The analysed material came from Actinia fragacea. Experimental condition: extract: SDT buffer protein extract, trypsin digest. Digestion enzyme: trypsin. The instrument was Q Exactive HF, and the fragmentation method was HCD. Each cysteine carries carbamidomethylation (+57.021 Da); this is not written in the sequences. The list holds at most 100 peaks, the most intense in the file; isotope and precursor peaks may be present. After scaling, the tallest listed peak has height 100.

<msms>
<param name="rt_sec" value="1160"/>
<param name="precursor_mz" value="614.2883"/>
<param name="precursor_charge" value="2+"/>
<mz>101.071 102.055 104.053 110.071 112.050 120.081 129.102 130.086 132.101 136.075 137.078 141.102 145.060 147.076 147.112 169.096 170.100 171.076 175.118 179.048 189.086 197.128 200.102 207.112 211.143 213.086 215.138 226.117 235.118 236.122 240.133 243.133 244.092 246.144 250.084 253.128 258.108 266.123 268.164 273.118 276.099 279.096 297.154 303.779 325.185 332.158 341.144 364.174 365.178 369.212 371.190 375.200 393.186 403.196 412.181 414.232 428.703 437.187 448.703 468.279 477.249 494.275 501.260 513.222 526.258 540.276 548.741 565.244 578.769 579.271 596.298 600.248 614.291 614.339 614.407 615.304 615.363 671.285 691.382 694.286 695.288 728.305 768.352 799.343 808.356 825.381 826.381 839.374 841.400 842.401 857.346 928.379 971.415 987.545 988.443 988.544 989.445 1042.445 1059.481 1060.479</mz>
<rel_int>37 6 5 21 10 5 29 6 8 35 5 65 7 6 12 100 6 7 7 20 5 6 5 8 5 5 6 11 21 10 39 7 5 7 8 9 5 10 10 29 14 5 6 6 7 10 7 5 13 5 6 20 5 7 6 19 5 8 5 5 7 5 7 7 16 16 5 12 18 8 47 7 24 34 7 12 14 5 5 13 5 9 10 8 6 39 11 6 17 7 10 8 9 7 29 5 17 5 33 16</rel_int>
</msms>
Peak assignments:
| m/z | ion |
|---|---|
| 132.101 | y1+ |
| 526.258 | y4+ |
| 825.381 | y8+ |
| 988.443 | y9+ |
| 1059.481 | y10+ |
| 578.769 | y11++ |
| 169.096 | b2+ |
| 240.133 | b3+ |
| 403.196 | b4+ |
| 839.374 | b9+ |
| 548.741 | b11++ |
| 243.133 | y2-H2O+ |
| 371.190 | y3-H2O+ |
| 808.356 | y8-NH3+ |
| 971.415 | y9-NH3+ |
| 1042.445 | y10-NH3+ |
| 141.102 | a2+ |
| 375.200 | a4+ |
| 614.291 | prec++ |
| 332.158 | PAY internal |
| 101.071 | Q immonium |
| 102.055 | E immonium |
| 110.071 | H immonium |
| 136.075 | Y immonium |
| 137.078 | Y immonium isotope |
| 170.100 | b2+ isotope |
| 579.271 | y11++ isotope |
| 826.381 | y8+ isotope |
| 989.445 | y9+ isotope |
| 1060.479 | y10+ isotope |
Top hit: APAYGGGQHQEI
Reliability: 99%
Alternative assignments: none
Mods: none; Molecular formula: C53H78N16O18; Error: -4.8 ppm; Explained intensity: 47%; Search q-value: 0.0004; Protein: PDZ and LIM domain protein 5-like isoform X1 (LOC116308055, A0A6P8J2Q6); Position in protein: 383-394; Peptide ends: one end was not made by the enzyme; Stretches of unproven order: G5-Q8, Q10-E11